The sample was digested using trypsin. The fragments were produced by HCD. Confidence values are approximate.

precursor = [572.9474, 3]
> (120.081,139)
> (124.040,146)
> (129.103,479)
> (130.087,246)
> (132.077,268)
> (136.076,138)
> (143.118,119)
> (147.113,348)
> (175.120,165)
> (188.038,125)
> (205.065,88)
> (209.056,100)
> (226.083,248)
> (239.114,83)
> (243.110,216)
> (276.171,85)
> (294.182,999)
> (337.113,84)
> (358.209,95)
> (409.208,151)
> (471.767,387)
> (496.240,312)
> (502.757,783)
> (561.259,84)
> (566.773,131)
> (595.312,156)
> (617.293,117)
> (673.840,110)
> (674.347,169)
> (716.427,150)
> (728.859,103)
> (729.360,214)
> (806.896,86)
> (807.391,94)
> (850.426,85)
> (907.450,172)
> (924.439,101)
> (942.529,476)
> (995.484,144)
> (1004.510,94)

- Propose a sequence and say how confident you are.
  1. NQQITHANNTVSN(+0.98)FK [0.99]

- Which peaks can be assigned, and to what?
  120.08 imm. F, 129.10 y1-H2O, 130.09 y1-NH3, 147.11 y1, 226.08 b2-NH3, 239.11 TH internal, 243.11 b2, 276.17 y2-H2O, 294.18 y2, 409.21 y3, 496.24 y4, 566.77 y10^2, 595.31 y5, 617.29 y11^2, 673.84 y12^2, 674.35 y12^2 iso1, 728.86 y13-H2O^2, 729.36 y13-NH3^2, 907.45 b8, 924.44 y8, 995.48 y9

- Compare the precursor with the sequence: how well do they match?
  From the calculated m/z, 572.9482, an error of -1.4 ppm follows.

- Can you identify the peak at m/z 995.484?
  The peak at m/z 995.484 is the ion y9, which here means the last 9 residues (ANNTVSNFK), charge 1+.